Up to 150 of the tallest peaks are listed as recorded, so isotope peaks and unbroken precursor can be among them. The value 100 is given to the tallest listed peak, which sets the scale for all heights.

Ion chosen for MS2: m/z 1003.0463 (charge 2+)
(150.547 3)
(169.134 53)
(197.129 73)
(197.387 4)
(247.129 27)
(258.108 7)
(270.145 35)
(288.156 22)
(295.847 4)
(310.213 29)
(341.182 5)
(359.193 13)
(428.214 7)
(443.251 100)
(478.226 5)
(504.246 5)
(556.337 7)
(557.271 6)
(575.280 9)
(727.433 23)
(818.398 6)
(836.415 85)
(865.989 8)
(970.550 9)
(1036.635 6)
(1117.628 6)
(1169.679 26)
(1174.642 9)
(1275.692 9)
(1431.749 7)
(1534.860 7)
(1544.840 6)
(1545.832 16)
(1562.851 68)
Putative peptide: SSIASFKDPKISTSLPVLD, fairly confident
Modified residues: none
Elemental formula: C90H149N21O30
Share of listed intensity explained: 83%
Backbone bonds with an ion: 7 of 18
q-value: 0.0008
Protein match: Plastin-2 (Lcp1, Q61233)
Location: 536-554
Organism: Mus musculus
Neutral mass: 2004.078 Da
Order taken from the database: S1-I3, S5-D8, P9-I11, S12-S14, P16-V17, L18-D19
Peak identities: 443.25 y4+, 836.42 b8+, 197.13 PV internal, 1562.85 b15+, 169.13 PV-CO internal, 270.15 b3-H2O+, 310.21 LPV internal, 247.13 y2+, 1169.68 y11+, 288.16 b3+, 359.19 b4+, 575.28 b6-H2O+, 1174.64 b11+, 556.34 y5+, 428.21 b5-H2O+, 1431.75 b14-H2O+, 1544.84 b15-H2O+, 818.40 b8-H2O+, 341.18 b4-H2O+

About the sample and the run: The peptides went into the measurement without being digested by a protease. The peptides were measured on Q Exactive.